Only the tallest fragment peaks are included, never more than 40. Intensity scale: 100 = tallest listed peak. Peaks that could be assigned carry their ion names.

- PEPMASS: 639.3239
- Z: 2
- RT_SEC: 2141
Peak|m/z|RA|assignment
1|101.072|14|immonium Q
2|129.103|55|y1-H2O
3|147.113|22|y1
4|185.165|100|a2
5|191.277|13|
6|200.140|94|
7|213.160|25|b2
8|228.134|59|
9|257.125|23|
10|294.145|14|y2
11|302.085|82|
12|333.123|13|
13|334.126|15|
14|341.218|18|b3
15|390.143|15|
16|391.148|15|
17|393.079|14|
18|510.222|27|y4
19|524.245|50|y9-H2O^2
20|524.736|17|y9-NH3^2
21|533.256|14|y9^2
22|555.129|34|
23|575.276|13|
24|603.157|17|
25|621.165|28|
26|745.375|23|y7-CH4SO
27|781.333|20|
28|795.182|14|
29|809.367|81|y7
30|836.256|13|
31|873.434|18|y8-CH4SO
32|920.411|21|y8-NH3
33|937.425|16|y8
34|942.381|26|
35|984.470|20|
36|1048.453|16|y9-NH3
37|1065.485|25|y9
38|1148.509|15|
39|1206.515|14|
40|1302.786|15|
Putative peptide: LVQQGLESEM[+15.9949]K (0.99)
Elemental formula: C53H92N14O20S | Precursor mass error: -0.0 ppm | Explained intensity: 49% | Bonds covered: 6 of 10 | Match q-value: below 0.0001 | Species: Liquorilactobacillus hordei | Observed mass: 1276.633 Da | Stretches of unproven order: L1-V2, G5-E7, S8-E9

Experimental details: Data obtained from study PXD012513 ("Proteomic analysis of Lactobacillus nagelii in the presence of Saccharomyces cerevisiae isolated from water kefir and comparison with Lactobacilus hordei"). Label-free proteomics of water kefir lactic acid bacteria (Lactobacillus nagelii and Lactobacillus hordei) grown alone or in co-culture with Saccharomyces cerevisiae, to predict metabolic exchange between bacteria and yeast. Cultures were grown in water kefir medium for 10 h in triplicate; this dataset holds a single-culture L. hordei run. Sample conditions: organism: Liquorilactobacillus hordei; strain: TMW 1.1822; material: whole culture cells; treatment: none (single culture); time: 10 hour; medium: water kefir medium. Protease: trypsin. Fragment spectra were generated by HCD and measured on Q Exactive HF.